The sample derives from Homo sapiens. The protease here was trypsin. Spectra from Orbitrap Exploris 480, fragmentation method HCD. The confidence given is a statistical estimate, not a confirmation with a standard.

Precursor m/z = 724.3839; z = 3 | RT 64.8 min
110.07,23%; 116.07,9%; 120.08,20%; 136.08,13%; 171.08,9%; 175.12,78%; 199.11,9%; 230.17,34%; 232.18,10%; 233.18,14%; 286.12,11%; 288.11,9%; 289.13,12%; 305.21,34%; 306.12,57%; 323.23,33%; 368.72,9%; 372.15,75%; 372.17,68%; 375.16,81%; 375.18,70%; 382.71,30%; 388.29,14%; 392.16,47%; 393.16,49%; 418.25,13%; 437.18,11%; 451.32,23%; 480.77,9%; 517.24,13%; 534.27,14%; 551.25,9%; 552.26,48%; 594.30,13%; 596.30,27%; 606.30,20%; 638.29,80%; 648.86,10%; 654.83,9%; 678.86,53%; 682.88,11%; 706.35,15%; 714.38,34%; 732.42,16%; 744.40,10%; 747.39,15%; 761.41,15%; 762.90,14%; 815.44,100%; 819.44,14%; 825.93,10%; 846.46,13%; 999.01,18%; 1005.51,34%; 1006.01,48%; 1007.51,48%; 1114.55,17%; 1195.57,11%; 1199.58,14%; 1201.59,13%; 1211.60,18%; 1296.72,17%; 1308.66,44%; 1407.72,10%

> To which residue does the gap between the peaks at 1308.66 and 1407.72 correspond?
That is a gap of 99.06, so it matches valine (V) (residue mass 99.07).

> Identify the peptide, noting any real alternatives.
(+304.21)-SESRVPPPSDAPLPFDR
Match probability: 99%

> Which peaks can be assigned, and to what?
120.08 [imm F] | 175.12 [y1] | 305.21 [whole tag] | 382.71 [b4++] | 480.77 [b6++] | 517.24 [y4-NH3] | 534.27 [y4] | 606.30 [y11++] | 654.83 [y12++] | 678.86 [b10++] | 714.38 [b11++] | 744.40 [y6] | 747.39 [b4-NH3] | 762.90 [b12++] | 815.44 [y7] | 819.44 [b13++] | 825.93 [y15++] | 846.46 [b5-NH3] | 999.01 [b16++] | 1114.55 [y10] | 1211.60 [y11] | 1308.66 [y12] | 1407.72 [y13]

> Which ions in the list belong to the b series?
b4, b6, b10, b11, b12, b13 and b16.

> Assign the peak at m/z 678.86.
Peak at m/z 678.86, assigned b10++: the first 10 residues (SESRVPPPSD), charge 2+.

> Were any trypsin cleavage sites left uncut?
The peptide has 1, after R4.